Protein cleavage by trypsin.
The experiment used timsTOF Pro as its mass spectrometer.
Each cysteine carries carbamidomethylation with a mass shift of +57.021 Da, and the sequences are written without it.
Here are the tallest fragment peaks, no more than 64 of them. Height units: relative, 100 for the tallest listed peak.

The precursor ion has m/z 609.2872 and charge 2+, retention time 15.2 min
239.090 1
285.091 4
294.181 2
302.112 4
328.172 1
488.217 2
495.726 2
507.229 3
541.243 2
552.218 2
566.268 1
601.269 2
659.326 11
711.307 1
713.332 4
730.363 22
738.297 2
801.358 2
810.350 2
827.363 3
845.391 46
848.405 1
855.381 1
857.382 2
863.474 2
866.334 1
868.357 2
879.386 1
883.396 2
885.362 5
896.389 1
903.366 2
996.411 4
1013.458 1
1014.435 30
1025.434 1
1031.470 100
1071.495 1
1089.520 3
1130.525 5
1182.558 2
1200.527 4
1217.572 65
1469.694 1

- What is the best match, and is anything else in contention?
  - SVWDANNHFK (almost certain, 99%)

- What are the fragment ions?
  1031.470	y8
1217.572	precursor
845.391	y7
1014.435	y8-NH3
730.363	y6
659.326	y5
713.332	y6-NH3
302.112	internal WD
507.229	y8-H2O^2+
294.181	y2
541.243	b5-H2O
488.217	b4
1013.458	y8-H2O

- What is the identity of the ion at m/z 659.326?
  Assignment for m/z 659.326: y5, i.e. the last 5 residues (NNHFK), charge 1+.

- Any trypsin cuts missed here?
  No.

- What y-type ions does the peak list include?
  y2, y5, y6, y7 and y8.

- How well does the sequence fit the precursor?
  The m/z should be 609.2885 in theory, so the error is -2.2 ppm.